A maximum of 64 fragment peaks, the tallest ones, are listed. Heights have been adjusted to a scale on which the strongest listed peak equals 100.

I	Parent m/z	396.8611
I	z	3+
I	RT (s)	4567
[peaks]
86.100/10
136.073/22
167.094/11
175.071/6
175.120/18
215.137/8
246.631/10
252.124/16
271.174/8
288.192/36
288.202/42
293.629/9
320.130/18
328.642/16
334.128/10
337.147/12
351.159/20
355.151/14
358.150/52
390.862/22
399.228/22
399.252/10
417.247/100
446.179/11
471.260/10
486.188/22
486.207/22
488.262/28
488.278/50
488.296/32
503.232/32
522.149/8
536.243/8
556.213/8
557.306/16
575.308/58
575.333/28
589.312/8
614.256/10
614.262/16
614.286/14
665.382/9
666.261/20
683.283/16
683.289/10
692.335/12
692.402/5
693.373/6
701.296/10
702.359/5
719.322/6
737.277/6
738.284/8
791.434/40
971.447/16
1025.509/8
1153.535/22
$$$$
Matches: {"[Carbamidomethyl]-YHQQSAEIR": "low", "YH[Carbamidomethyl]QQSAEIR": "very low"}
Precursor neutral mass: 1187.561 Da
Annotation (best match): 417.247 [y3]; 575.308 [y5]; 358.150 [b2]; 488.278 [y4]; 288.202 [y2]; 390.862 [precursor-H2O^3]; 136.073 [Y immonium]; 399.228 [y3-H2O]; 486.207 [b3]; 351.159 [b5^2]; 175.120 [y1]; 557.306 [y5-H2O]; 614.262 [b4]; 683.289 [b5-H2O]; 471.260 [y4-NH3]; 701.296 [b5]; 271.174 [y2-NH3]

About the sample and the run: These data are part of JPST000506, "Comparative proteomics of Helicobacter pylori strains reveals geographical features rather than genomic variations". Proteolysis: trypsin.